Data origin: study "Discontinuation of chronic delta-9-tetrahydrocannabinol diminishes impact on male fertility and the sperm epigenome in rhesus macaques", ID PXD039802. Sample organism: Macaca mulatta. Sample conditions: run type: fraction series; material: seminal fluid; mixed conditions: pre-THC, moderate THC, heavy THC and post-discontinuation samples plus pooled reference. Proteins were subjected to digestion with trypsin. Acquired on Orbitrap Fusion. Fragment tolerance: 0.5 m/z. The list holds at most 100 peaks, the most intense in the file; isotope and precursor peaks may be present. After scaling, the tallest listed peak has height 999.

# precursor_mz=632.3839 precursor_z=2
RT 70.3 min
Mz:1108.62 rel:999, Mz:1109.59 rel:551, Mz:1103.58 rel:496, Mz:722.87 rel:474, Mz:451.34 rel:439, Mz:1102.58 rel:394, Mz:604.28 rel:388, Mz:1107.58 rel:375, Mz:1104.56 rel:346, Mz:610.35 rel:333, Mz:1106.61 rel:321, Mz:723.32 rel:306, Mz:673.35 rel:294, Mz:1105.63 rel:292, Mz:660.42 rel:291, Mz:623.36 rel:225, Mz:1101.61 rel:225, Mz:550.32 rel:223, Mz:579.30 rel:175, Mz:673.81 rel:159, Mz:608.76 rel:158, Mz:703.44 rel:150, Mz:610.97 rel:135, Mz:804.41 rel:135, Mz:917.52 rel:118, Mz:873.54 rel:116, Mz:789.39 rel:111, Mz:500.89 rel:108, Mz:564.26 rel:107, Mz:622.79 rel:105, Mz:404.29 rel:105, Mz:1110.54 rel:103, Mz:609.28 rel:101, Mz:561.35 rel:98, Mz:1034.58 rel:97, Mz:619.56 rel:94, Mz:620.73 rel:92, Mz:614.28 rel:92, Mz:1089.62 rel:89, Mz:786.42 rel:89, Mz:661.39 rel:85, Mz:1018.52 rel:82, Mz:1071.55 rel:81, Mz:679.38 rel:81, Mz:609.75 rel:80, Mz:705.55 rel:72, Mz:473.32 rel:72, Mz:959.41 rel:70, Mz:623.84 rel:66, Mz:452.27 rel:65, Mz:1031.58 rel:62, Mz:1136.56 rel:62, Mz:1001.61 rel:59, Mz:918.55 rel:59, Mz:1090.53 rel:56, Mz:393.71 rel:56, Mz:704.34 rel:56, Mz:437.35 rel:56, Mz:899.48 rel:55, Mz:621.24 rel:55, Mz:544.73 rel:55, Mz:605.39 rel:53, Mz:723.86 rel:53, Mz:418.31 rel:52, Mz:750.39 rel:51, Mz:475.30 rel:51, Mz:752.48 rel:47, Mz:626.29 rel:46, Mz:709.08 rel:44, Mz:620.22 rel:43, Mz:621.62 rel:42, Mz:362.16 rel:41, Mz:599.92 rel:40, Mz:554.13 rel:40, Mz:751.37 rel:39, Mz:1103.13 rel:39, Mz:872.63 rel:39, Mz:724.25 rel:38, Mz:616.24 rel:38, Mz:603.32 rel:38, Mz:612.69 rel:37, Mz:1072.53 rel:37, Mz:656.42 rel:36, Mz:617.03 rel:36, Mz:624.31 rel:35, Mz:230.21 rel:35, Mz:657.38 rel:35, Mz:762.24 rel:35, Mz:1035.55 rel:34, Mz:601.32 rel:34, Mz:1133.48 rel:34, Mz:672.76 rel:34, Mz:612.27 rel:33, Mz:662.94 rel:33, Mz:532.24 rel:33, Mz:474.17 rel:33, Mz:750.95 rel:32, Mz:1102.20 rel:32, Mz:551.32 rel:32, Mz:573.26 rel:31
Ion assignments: 561.35: y5 | 660.42: y6 +V | 789.39: y7 +E | 362.16: b1 +(tmtpro)-G | 475.30: b2 +L | 604.28: b3 +E | 703.44: b4 +V | 804.41: b5 +T | 917.52: b6 +I | 1018.52: b7 +T | 1089.62: b8 +A | 786.42: b5-H2O | 899.48: b6-H2O | 1071.55: b8-H2O | 623.36: precursor-H2O++ | 605.39: b3 13C | 661.39: y6 13C | 704.34: b4 13C | 918.55: b6 13C | 1072.53: b8-H2O 13C | 1090.53: b8 13C
Peptide: (tmtpro)-GLEVTITAR
Confidence: near certain
PTMs: a TMTpro tag on the N-terminus | Formula: C49[13C]7H99N13[15N]2O17 | Precursor error: +1.1 ppm | Explained intensity: 19% | Source protein: Complement C3 (C3, H9EXI6) | Species: Macaca mulatta | Precursor neutral mass: 1262.753 Da